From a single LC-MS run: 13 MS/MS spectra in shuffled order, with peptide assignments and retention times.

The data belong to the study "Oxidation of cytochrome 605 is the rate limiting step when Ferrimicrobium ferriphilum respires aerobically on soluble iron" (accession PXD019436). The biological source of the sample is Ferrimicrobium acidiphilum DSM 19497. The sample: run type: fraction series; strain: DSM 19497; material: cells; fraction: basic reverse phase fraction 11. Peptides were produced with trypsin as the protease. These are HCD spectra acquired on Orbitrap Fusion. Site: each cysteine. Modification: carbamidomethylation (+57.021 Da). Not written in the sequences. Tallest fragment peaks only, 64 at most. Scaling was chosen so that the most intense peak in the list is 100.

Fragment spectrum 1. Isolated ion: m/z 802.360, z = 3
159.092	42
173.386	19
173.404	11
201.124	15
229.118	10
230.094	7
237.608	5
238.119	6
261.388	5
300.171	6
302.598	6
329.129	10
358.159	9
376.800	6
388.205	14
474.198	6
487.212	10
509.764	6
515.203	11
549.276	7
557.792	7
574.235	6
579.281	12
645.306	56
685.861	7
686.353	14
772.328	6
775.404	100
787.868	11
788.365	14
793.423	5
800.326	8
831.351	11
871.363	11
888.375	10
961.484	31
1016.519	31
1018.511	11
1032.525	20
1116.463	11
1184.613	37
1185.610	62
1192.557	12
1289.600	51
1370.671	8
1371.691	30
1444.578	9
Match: DLESEWAGPMPCAWPVTAEMK, probability 99%
Annotated peaks:
579.281	y5+
775.404	y7+
388.205	y7++
961.484	y8+
1032.525	y9+
1192.557	y10+
1289.600	y11+
645.306	y11++
787.868	y14++
229.118	b2+
358.159	b3+
574.235	b5+
831.351	b7+
888.375	b8+
1116.463	b10+
1444.578	b13+
201.124	a2+
329.129	int(PCA)
474.198	int(SEWA)
159.092	Imm-W
788.365	y14++ isotope
Retention time: 44.4 min

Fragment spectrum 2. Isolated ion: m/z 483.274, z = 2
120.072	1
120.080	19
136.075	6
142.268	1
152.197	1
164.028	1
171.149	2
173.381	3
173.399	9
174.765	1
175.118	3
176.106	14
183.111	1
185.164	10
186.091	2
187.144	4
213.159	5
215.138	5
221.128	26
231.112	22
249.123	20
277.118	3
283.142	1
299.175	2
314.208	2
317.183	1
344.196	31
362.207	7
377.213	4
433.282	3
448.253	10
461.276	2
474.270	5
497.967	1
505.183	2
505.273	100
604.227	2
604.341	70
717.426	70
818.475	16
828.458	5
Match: FTLVGATTR, probability 99%
Annotated peaks:
175.118	y1+
377.213	y3+
448.253	y4+
505.273	y5+
604.341	y6+
717.426	y7+
818.475	y8+
249.123	b2+
362.207	b3+
461.276	b4+
231.112	b2-H2O+
344.196	b3-H2O+
221.128	a2+
433.282	a4+
474.270	prec-H2O++
185.164	int(LV-CO)
187.144	int(TL-CO)
213.159	int(LV)
215.138	int(TL)
314.208	int(TLV)
120.080	Imm-F
Retention time: 27.1 min

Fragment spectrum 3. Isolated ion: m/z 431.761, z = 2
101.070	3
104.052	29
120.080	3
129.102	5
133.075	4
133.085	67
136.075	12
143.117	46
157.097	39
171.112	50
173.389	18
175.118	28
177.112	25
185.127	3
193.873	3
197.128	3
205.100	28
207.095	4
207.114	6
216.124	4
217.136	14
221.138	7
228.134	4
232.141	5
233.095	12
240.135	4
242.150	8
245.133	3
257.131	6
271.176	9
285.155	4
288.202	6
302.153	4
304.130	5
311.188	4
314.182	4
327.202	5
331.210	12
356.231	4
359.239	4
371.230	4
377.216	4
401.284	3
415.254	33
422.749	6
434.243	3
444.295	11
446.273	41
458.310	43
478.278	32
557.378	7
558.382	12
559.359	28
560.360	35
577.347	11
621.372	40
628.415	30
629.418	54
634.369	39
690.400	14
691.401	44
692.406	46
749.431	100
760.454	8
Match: LGAYGLIR, probability 99%
Annotated peaks:
175.118	y1+
288.202	y2+
401.284	y3+
458.310	y4+
621.372	y5+
311.188	y5++
692.406	y6+
749.431	y7+
171.112	b2+
242.150	b3+
271.176	y2-NH3+
143.117	a2+
422.749	prec-H2O++
136.075	Imm-Y
Likely also present: GGLGVFVGR, charge 2, m/z 431.25; its peaks: b3+ 228.134, y2+ 232.141, b4+ 285.155, y3+ 331.210, y4+ 478.278, y5+ 577.347, y6+ 634.369
Retention time: 29.4 min

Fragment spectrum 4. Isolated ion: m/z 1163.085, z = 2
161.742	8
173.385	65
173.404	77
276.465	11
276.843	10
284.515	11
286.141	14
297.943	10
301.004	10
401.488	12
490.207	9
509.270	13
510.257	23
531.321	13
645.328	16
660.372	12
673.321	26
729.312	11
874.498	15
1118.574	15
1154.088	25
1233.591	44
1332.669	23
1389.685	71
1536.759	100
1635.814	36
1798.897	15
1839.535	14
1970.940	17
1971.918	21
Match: QLLGDYVFGVDEDTLESVVAR, probability 99%
Annotated peaks:
531.321	y5+
660.372	y6+
874.498	y8+
1118.574	y10+
1233.591	y11+
1332.669	y12+
1389.685	y13+
1536.759	y14+
1635.814	y15+
1798.897	y16+
1970.940	y18+
509.270	b5-H2O+
510.257	b5-NH3+
673.321	b6-NH3+
1154.088	prec-H2O++
286.141	int(LGD)
Retention time: 46.0 min

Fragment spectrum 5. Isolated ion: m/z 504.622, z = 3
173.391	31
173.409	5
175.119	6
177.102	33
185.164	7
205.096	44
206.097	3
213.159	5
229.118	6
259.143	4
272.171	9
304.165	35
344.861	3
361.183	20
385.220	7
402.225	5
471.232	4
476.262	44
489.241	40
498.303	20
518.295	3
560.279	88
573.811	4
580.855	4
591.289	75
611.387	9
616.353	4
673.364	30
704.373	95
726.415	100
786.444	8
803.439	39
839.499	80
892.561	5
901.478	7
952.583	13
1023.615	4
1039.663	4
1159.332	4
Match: RVEIIDLLAQGER, probability 99%
Annotated peaks:
175.119	y1+
304.165	y2+
361.183	y3+
489.241	y4+
560.279	y5+
673.364	y6+
786.444	y7+
901.478	y8+
385.220	b3+
498.303	b4+
611.387	b5+
726.415	b6+
839.499	b7+
952.583	b8+
1023.615	b9+
471.232	y4-H2O+
229.118	int(VE)
Retention time: 34.9 min

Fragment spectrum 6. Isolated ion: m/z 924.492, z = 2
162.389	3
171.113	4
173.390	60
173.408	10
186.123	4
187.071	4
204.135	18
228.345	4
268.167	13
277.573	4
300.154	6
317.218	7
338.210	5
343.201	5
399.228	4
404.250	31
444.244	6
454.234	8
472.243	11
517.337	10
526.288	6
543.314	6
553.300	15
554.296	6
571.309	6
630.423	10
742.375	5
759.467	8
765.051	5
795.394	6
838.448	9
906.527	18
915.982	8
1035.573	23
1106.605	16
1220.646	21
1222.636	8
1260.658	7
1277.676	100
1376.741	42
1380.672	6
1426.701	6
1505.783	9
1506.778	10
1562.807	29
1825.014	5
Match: ATIGEVGNAEFELLSIGK, probability 99%
Annotated peaks:
204.135	y2+
317.218	y3+
404.250	y4+
517.337	y5+
630.423	y6+
759.467	y7+
906.527	y8+
1035.573	y9+
1106.605	y10+
1220.646	y11+
1277.676	y12+
1376.741	y13+
1505.783	y14+
1562.807	y15+
838.448	y16++
343.201	b4+
472.243	b5+
571.309	b6+
742.375	b8+
186.123	y2-H2O+
1260.658	y12-NH3+
268.167	b3-H2O+
454.234	b5-H2O+
553.300	b6-H2O+
795.394	b9-H2O+
444.244	a5+
543.314	a6+
915.982	prec-NH3++
171.113	int(IG)
187.071	int(GE)
300.154	int(IGE)
1506.778	y14+ isotope
Retention time: 41.1 min

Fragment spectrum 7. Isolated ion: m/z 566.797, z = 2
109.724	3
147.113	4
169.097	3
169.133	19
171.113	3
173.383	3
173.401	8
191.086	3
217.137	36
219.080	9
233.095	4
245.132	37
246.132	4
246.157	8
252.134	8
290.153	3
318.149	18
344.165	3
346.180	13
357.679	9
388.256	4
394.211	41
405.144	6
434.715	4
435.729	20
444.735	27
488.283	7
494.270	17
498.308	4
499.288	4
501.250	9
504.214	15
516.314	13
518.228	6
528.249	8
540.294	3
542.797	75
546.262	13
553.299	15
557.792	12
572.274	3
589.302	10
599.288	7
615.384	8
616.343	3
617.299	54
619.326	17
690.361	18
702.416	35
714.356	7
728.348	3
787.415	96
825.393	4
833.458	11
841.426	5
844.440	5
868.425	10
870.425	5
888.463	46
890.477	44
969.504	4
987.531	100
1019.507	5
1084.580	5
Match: LMTPAMLEAR, probability 99%
Annotated peaks:
246.157	y2+
488.283	y4+
619.326	y5+
690.361	y6+
787.415	y7+
394.211	y7++
888.463	y8+
444.735	y8++
1019.507	y9+
245.132	b2+
346.180	b3+
435.729	y8-H2O++
501.250	y9-H2O++
217.137	a2+
557.792	prec-H2O++
Likely also present: M[Oxidation]AVLDAPPGMSVQQIK, charge 3, m/z 567.63; its peaks: y1+ 147.113, b2+ 219.080, b3+ 318.149, y3+ 388.256, y4+ 516.314, b5+ 546.262, y5+ 615.384, b6+ 617.299, y6+ 702.416, b7+ 714.356, y7+ 833.458, b9+ 868.425, y8+ 890.477, y9+ 987.531, y10+ 1084.580
Retention time: 30.7 min

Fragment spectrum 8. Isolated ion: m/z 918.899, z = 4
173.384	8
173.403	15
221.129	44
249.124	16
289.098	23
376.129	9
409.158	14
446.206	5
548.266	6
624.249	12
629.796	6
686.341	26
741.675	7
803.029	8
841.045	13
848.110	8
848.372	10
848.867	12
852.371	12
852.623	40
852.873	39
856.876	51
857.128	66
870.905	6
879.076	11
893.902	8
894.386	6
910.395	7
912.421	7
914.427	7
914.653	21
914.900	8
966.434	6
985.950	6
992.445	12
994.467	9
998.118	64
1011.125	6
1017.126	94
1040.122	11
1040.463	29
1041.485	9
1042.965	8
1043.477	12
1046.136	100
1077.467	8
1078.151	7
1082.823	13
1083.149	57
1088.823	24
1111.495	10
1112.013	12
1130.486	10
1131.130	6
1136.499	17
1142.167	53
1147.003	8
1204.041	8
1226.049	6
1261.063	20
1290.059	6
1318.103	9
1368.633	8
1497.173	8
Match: TFCQSGPCTINNAHNTESFTFYTGNHPHNYR, probability 99%
Annotated peaks:
686.341	y5+
994.467	y8+
548.266	y9++
629.796	y10++
870.905	y14++
985.950	y16++
1042.965	y17++
1111.495	y18++
1204.041	y20++
803.029	y20+++
1261.063	y21++
841.045	y21+++
912.421	y23+++
998.118	y25+++
1017.126	y26+++
1046.136	y27+++
1088.823	y28+++
1142.167	y29+++
856.876	y29++++
249.124	b2+
409.158	b3+
624.249	b5+
221.129	a2+
914.653	prec-NH3++++
289.098	int(CQ)
376.129	int(CQS)
857.128	y29++++ isotope
914.900	prec-NH3++++ isotope
Retention time: 26.8 min

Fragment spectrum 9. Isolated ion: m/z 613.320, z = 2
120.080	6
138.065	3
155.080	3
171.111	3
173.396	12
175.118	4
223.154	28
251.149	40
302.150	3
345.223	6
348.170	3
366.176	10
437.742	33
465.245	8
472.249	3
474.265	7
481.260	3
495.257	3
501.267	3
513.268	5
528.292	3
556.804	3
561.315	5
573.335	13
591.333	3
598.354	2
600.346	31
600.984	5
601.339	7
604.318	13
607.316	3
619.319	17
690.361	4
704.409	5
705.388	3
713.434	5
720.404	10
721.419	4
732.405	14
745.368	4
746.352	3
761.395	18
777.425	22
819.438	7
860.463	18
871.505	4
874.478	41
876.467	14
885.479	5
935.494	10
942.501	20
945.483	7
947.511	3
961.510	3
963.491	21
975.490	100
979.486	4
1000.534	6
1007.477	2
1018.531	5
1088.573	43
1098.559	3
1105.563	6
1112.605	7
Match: HLDVAELWSR, probability 99%
Annotated peaks:
175.118	y1+
561.315	y4+
690.361	y5+
761.395	y6+
860.463	y7+
975.490	y8+
1088.573	y9+
251.149	b2+
366.176	b3+
465.245	b4+
348.170	b3-H2O+
223.154	a2+
604.318	prec-H2O++
171.111	int(VA)
Retention time: 32.3 min

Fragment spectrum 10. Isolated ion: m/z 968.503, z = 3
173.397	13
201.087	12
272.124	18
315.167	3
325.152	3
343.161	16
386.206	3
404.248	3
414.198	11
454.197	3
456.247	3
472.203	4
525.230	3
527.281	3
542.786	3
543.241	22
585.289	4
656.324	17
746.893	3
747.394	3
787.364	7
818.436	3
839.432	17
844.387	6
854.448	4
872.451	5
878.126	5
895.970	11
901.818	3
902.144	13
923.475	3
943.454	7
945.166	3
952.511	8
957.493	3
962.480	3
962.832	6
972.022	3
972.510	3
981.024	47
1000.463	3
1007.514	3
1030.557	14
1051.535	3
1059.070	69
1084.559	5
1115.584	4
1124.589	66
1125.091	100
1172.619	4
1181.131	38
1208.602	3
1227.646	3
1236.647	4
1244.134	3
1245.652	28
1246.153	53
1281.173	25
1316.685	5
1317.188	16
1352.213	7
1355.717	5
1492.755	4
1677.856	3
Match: AEAAAEIMGVGLLGQHGTIHETEIASVAK, probability 99%
Annotated peaks:
404.248	y4+
1084.559	y10+
542.786	y10++
1355.717	y13+
746.893	y14++
1677.856	y16+
839.432	y16++
895.970	y17++
952.511	y18++
981.024	y19++
1030.557	y20++
1059.070	y21++
1124.589	y22++
1181.131	y23++
1245.652	y24++
1281.173	y25++
1316.685	y26++
878.126	y26+++
1352.213	y27++
201.087	b2+
272.124	b3+
343.161	b4+
414.198	b5+
543.241	b6+
656.324	b7+
787.364	b8+
844.387	b9+
943.454	b10+
972.022	y19-H2O++
972.510	y19-NH3++
1115.584	y22-H2O++
1172.619	y23-NH3++
1236.647	y24-H2O++
325.152	b4-H2O+
525.230	b6-H2O+
315.167	a4+
386.206	a5+
962.832	prec-NH3+++
747.394	y14++ isotope
1125.091	y22++ isotope
1246.153	y24++ isotope
1317.188	y26++ isotope
Retention time: 34.5 min

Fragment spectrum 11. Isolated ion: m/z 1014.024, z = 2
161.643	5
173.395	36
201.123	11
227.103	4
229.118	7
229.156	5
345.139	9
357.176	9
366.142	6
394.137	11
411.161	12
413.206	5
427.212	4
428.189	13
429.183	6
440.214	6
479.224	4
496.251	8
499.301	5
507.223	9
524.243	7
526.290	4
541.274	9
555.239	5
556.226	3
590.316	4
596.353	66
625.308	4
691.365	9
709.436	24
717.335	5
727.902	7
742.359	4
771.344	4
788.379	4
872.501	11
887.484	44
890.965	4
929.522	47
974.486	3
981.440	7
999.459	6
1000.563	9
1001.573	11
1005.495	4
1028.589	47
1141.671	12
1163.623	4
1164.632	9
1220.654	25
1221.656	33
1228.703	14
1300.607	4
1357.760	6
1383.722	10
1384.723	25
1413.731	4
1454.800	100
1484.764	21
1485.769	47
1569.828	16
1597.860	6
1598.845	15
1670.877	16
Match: DLQTDPESIVGYLPGPAVR, probability 99%
Annotated peaks:
499.301	y5+
596.353	y6+
709.436	y7+
872.501	y8+
929.522	y9+
1028.589	y10+
1141.671	y11+
1228.703	y12+
1357.760	y13+
1454.800	y14+
727.902	y14++
1569.828	y15+
1670.877	y16+
229.118	b2+
357.176	b3+
999.459	b9+
890.965	y17-H2O++
440.214	b4-H2O+
555.239	b5-H2O+
556.226	b5-NH3+
981.440	b9-H2O+
1300.607	b12-H2O+
201.123	a2+
227.103	int(PE)
345.139	int(QTD)
526.290	int(PESIV)
Retention time: 41.2 min

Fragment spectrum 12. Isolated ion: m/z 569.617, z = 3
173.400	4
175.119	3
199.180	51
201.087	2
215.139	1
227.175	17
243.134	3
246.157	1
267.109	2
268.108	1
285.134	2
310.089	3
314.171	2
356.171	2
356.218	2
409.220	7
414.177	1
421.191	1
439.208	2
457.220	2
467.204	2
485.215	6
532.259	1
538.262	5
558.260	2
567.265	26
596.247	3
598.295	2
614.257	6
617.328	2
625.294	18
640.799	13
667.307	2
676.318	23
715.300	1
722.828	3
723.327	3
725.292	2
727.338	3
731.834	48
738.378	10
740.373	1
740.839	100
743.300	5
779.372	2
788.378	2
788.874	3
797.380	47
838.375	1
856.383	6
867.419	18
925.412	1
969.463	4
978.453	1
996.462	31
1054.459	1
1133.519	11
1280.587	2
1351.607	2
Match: LLEAFHEELSEYAR, probability 99%
Annotated peaks:
175.119	y1+
246.157	y2+
409.220	y3+
538.262	y4+
625.294	y5+
738.378	y6+
867.419	y7+
996.462	y8+
1133.519	y9+
567.265	y9++
1280.587	y10+
640.799	y10++
676.318	y11++
740.839	y12++
797.380	y13++
227.175	b2+
356.218	b3+
969.463	b8+
978.453	y8-H2O+
558.260	y9-H2O++
667.307	y11-H2O++
731.834	y12-H2O++
788.378	y13-H2O++
788.874	y13-NH3++
199.180	a2+
201.087	int(EA)
215.139	int(LE-CO)
243.134	int(LE)
267.109	int(HE)
285.134	int(FH)
314.171	int(LEA)
356.171	int(AFH)
414.177	int(FHE)
485.215	int(EAFH)
Retention time: 33.7 min

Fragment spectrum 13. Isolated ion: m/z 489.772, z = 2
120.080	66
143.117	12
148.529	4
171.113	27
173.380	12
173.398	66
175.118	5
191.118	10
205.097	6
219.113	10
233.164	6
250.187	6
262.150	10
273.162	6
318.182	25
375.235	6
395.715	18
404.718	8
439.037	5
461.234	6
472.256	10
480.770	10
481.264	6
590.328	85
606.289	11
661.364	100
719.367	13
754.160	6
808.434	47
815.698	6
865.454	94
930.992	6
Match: LGFATNLSR, probability 99%
Annotated peaks:
175.118	y1+
262.150	y2+
375.235	y3+
590.328	y5+
661.364	y6+
808.434	y7+
404.718	y7++
865.454	y8+
171.113	b2+
318.182	b3+
395.715	y7-H2O++
472.256	b5-H2O+
143.117	a2+
480.770	prec-H2O++
481.264	prec-NH3++
191.118	int(FA-CO)
205.097	int(GF)
219.113	int(FA)
120.080	Imm-F
Retention time: 27.8 min